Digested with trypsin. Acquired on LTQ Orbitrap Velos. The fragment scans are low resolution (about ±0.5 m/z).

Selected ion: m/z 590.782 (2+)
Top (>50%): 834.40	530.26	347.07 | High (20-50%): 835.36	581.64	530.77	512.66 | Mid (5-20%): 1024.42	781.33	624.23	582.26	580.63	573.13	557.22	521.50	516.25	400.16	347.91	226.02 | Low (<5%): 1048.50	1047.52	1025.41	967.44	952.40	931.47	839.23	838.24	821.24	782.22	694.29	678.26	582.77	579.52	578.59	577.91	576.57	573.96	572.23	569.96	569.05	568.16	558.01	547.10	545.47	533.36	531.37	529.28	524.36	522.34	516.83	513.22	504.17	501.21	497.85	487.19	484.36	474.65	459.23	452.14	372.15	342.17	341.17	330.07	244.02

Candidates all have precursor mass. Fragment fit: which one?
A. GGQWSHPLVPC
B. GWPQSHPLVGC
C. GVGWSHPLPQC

(C)

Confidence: 99%
Peak assignments:
m/z 330.07: y3-NH3
m/z 347.07: y3
m/z 372.15: a4
m/z 400.16: b4
m/z 484.36: y8^2
m/z 487.19: b5
m/z 512.66: y9^2
m/z 530.26: b10^2
m/z 557.22: y5
m/z 581.64: p-H2O^2
m/z 624.23: b6
m/z 694.29: y6
m/z 781.33: y7
m/z 782.22: y7+i
m/z 834.40: b8
m/z 835.36: b8+i
m/z 931.47: b9
m/z 967.44: y8
m/z 1024.42: y9
m/z 1025.41: y9+i